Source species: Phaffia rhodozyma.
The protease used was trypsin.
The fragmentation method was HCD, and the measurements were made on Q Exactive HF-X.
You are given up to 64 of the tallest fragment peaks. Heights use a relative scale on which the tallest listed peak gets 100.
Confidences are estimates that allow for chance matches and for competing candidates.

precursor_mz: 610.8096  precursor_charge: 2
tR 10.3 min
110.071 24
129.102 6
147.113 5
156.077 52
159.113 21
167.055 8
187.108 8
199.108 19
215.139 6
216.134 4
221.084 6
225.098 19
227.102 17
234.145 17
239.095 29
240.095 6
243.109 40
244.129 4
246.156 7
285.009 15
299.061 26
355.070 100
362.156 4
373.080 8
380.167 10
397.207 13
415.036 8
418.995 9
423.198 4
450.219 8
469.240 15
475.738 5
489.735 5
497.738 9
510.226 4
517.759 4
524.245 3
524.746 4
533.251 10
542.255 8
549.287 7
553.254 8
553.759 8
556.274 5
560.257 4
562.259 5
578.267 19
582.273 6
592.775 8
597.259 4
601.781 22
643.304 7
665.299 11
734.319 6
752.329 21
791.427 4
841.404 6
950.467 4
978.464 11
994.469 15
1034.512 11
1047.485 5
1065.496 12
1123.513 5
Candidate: SVDQK(gg)VSESK
Chance of being right: 90%
Lower-ranked matches: nothing close
Elemental formula: C49H85N15O21
Calculated mass: 1219.6044 Da
Mass error: +0.2 ppm
Intensity explained: 13%
Bonds covered: 6 of 9
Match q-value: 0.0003
Protein match: Rna-binding domain-containing protein (A0A0F7SWC7)
Taxon: Phaffia rhodozyma
Measured neutral mass: 1219.605 Da
Peak identities:
  129.102 y1-H2O
  147.113 y1
  159.113 a2
  187.108 b2
  216.134 y2-H2O
  234.145 y2
  450.219 y4
  517.759 y8++
  549.287 y5
  791.427 y6
  841.404 b7-NH3
  1034.512 y8